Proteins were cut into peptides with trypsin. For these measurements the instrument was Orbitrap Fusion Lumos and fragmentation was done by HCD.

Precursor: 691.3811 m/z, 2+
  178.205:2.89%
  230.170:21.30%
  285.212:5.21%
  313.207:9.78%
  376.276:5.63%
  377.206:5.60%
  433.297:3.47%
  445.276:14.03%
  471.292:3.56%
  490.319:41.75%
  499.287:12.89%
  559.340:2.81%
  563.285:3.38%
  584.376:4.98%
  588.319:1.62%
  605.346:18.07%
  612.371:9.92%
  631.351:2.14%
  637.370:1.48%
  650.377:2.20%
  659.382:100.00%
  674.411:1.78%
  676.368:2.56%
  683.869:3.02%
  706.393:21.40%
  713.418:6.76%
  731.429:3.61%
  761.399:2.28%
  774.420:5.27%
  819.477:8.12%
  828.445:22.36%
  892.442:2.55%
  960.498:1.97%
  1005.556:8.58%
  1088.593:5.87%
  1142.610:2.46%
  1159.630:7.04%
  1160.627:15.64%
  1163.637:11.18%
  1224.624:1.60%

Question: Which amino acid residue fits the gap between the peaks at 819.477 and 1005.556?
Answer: Spacing 186.079 -> tryptophan (W), residue mass 186.079.

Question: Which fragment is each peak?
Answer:
  376.276 y1
  433.297 y2
  490.319 y3
  605.346 y4
  706.393 y5
  819.477 y6
  1005.556 y7
  377.206 b1
  563.285 b2
  676.368 b3
  892.442 b5
  588.319 y4-17
  499.287 b2-64
  612.371 b3-64
  713.418 b4-64
  828.445 b5-64
  659.382 prec-64^2
  230.170 tag ion

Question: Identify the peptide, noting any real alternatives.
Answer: (tmt)-M(ox)WITN(deam)GGK(tmt)
Assignment confidence: very strong, 99%

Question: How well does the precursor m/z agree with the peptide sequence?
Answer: A theoretical m/z of 691.3811 puts the error at -0.1 ppm.